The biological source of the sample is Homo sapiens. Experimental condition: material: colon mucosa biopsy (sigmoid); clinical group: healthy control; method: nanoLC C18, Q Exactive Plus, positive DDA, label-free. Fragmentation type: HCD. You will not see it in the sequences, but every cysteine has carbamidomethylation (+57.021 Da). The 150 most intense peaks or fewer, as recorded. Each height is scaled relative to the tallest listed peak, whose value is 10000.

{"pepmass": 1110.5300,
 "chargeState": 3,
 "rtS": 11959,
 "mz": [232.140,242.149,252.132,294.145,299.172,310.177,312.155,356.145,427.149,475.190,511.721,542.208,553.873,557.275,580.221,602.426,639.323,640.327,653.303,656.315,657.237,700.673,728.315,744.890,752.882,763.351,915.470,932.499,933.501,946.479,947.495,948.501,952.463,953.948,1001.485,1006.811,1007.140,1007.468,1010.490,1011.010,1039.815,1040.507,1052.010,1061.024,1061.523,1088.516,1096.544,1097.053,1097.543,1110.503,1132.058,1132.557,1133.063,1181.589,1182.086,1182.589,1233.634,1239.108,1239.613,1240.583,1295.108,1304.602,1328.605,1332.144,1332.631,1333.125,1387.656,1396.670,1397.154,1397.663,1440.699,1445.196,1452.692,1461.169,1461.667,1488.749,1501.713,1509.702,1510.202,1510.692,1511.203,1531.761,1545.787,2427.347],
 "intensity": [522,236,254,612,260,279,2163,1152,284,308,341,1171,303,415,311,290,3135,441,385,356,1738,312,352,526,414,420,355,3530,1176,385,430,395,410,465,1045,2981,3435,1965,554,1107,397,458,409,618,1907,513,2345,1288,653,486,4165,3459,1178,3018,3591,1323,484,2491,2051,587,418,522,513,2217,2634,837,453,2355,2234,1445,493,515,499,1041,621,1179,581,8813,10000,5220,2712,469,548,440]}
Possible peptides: {"DPVPEEGEDVAATISATETLSEEEQEELRR": 0.90}
Modified residues: none
Monoisotopic mass: 3328.5430 Da
Matched intensity: 70%
Bond coverage: 13 of 29
Source protein: Tumor protein D52 (TPD52, P55327)
Position in protein: 52-81
Stretches of unproven order: D1-V3, G7-E8, S15-L20, S21-E22, E23-R30
Labelled peaks: int(VAA) 242.149, b3-H2O 294.145, b3 312.155, int(PEE) 356.145, int(PEEGE) 542.208, int(PEEGED) 657.237, y16 2+ 953.948, y17-H2O 2+ 1001.485, y27 3+ 1006.811, y27 3+ isotope 1007.140, y27 3+ 2nd isotope 1007.468, y17 2+ 1010.490, y18-H2O 2+ 1052.010, y18 2+ 1061.024, y8 1088.516, y19 2+ 1096.544, y19 2+ isotope 1097.053, y20 2+ 1132.058, y20 2+ isotope 1132.557, y20 2+ 2nd isotope 1133.063, y21 2+ 1181.589, y21 2+ isotope 1182.086, y21 2+ 2nd isotope 1182.589, y22 2+ 1239.108, y22 2+ isotope 1239.613, y23-NH3 2+ 1295.108, y10 1304.602, y24 2+ 1332.144, y25-H2O 2+ 1387.656, y25 2+ 1396.670, y26-NH3 2+ 1452.692, y26 2+ 1461.169, y26 2+ isotope 1461.667, y12-NH3 1501.713, y27 2+ 1509.702, y27 2+ isotope 1510.202, y27 2+ 2nd isotope 1510.692, y27 2+ 3rd isotope 1511.203